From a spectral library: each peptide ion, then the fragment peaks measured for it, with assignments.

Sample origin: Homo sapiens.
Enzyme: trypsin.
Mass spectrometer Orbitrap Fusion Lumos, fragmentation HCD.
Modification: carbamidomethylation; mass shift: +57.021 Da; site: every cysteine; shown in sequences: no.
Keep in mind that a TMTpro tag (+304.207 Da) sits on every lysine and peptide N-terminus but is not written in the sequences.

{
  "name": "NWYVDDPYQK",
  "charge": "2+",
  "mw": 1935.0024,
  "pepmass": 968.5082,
  "Mz": [175.118,230.169,232.176,233.179,305.214,388.287,391.262,418.298,419.257,451.319,531.382,562.350,577.341,579.377,605.336,610.332,614.383,635.331,684.376,736.379,740.404,742.442,768.399,822.465,835.445,838.489,839.493,841.510,848.433,867.468,924.544,927.533,936.473,936.537,948.530,954.521,959.508,959.997,982.494,1031.569,1037.628,1069.546,1080.495,1088.496,1097.520,1168.616,1237.746,1258.693,1331.679,1341.571,1357.635,1403.731,1421.758,1485.700,1517.756,1631.805,1711.925,1715.945,1716.953,1774.888,1775.881,1778.895,1779.891,1780.902],
  "relInt": [3,19,3,5,13,5,4,7,27,38,3,4,10,14,19,4,6,9,4,5,6,5,23,3,8,4,100,4,6,12,5,3,8,58,5,15,5,8,24,3,5,13,4,4,68,7,4,3,6,4,7,4,3,5,5,4,3,4,7,6,9,6,9,14],
  "assignment": ["","","","","whole tag","","a1","","b1","y1","","y2-17","a2","y2","b2","","","","","","a3","y3","b3","y4-17","","","y4","","","b4","","","","","","y5","precursor-18^2+","precursor-17^2+","b5","","","y6","b6-17","","b6","y7","","","y8","","b8","","","b9","y9","","","","","","","","",""]
}
Confidence: 0.99

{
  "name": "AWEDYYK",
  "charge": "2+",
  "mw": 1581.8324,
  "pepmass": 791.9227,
  "Mz": [136.076,158.634,178.241,179.169,230.170,232.176,305.214,348.256,376.251,388.287,392.238,404.282,406.261,431.155,433.273,451.319,505.329,534.335,548.371,562.329,579.377,614.382,633.388,646.408,663.376,690.409,691.372,727.935,747.429,759.934,763.462,773.446,777.445,782.917,806.398,892.471,941.466,969.461,1003.499,1021.513,1052.477,1104.528,1132.523,1150.536,1198.557,1207.591,1272.592,1274.597,1278.629,1335.652,1350.661,1353.672,1404.683,1407.695,1408.695,1409.701,1410.700,1421.699,1422.699,1423.835,1425.709,1426.713,1427.717,1456.718],
  "relInt": [4,4,5,3,36,8,28,17,63,8,4,3,8,4,4,59,6,5,4,18,5,32,5,4,5,14,27,27,6,20,11,3,71,11,89,34,12,42,4,26,5,10,33,6,4,41,3,4,22,3,6,23,3,4,4,6,7,43,60,5,62,62,100,3],
  "assignment": ["Imm-Y","","","","","","whole tag","a1","b1","","","","","internal-WED","","y1","","a2","","b2","","y2","","","a3","","b3","","","","","","y3","precursor-18^2+","b4","y4","a5","b5","y5-18","y5","","a6","b6","","","y6","","","","","","","","","","","","","","","","","",""]
}
Confidence: 0.99

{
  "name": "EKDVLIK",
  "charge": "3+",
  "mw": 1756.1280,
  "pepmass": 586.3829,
  "Mz": [136.075,175.118,178.238,178.245,230.170,305.214,434.256,451.319,491.296,505.329,540.830,545.611,551.615,555.614,555.948,564.404,570.623,579.967,597.372,641.336,653.913,662.446,668.391,677.486,726.968,762.432,762.984,764.488,776.555,783.379,791.395,791.891,792.997,797.886,798.386,798.502,799.003,800.394,800.508,800.895,801.511,802.012,812.383,814.000,814.891,816.008,826.387,826.464,827.468,875.514,891.582,981.583,1014.566,1015.565,1151.702,1193.735,1306.817,1434.857,1436.861,1440.878,1442.878,1444.886,1446.899,1448.894],
  "relInt": [5,13,3,5,14,7,8,21,31,4,11,3,4,3,4,11,4,5,23,5,13,6,3,11,6,5,3,11,10,3,5,6,4,18,31,20,47,39,60,51,91,100,4,5,7,4,4,4,4,5,4,6,3,4,4,5,4,5,8,6,10,8,16,13],
  "assignment": ["","","","","","whole tag","b1","y1","b3^2+","","b4^2+","","","","","y2","","","b5^2+","","b6^2+","y6^2+","","y3","","","","","y4","","","","","","","","","","","","","","","","","","","","","","y5","b3","","","","b5","b6","","","","","","",""]
}
Confidence: 0.99